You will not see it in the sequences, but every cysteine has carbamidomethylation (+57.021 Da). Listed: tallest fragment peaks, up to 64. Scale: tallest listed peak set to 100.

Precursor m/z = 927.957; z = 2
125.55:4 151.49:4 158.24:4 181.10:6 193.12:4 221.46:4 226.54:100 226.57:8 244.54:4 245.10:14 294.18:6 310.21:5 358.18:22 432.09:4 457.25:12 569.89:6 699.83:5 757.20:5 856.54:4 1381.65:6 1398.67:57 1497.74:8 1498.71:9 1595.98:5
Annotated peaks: 1398.67: y13 | 699.83: y13++ | 1497.74: y14 | 245.10: b2 | 358.18: b3 | 457.25: b4 | 1381.65: y13-NH3 | 181.10: b2-CH4SO | 294.18: b3-CH4SO | 310.21: int(PIV)
Best hit: M(ox)PIVPYSGATSLEGNFR [tentative, 60%]; else other [tentative, 40%]
Neutral mass: 1853.899 Da

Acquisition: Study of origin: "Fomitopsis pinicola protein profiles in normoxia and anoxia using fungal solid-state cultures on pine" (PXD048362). Biological source: Fomitopsis pinicola. Protease: trypsin. Spectrometer: Orbitrap Exploris 480.